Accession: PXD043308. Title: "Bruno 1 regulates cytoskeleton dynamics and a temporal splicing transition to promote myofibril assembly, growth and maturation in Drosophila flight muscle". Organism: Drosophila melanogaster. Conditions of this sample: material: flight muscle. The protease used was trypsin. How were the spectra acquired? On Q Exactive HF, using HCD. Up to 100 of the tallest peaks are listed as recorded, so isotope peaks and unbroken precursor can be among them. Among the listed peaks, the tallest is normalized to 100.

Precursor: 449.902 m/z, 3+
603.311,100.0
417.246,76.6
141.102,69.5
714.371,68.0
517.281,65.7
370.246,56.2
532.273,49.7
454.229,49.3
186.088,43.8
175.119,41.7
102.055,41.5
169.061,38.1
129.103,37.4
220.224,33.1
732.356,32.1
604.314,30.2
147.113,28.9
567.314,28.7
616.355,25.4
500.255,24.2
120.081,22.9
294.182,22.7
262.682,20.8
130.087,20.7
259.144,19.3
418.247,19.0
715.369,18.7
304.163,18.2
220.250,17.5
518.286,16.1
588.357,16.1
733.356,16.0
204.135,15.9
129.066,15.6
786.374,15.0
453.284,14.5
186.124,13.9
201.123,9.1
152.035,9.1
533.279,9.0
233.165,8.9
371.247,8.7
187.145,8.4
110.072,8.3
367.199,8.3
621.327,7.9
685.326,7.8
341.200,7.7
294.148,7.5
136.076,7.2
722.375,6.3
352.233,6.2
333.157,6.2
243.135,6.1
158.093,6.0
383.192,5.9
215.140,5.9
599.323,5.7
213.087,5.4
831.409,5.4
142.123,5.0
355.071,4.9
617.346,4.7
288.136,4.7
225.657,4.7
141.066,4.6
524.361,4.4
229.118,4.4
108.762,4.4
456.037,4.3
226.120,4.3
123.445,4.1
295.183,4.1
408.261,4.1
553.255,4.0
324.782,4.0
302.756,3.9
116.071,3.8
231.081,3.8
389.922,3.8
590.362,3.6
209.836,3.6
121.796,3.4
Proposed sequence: (+57.02)-KLAM(+15.99)VEADLER
How sure: 65%
Could also be: K(+57.02)LAM(+15.99)VEADLER (25%)
Precursor neutral mass: 1346.684 Da
Annotated peaks under the best match: 102.055 immonium E, 141.102 b2-H2O^2, 158.093 y1-NH3, 175.119 y1, 186.124 b1, 201.123 internal VE-CO, 215.140 internal LE-CO, 229.118 internal VE, 243.135 internal LE, 259.144 b4^2, 304.163 y2, 352.233 b3-H2O, 370.246 b3, 371.247 b3 13C, 417.246 y3, 418.247 y3 13C, 453.284 b4-CH4SO, 500.255 b4-NH3, 517.281 b4, 518.286 b4 13C, 532.273 y4, 533.279 y4 13C, 588.357 a5, 599.323 b5-NH3, 603.311 y5, 604.314 y5 13C, 616.355 b5, 732.356 y6, 733.356 y6 13C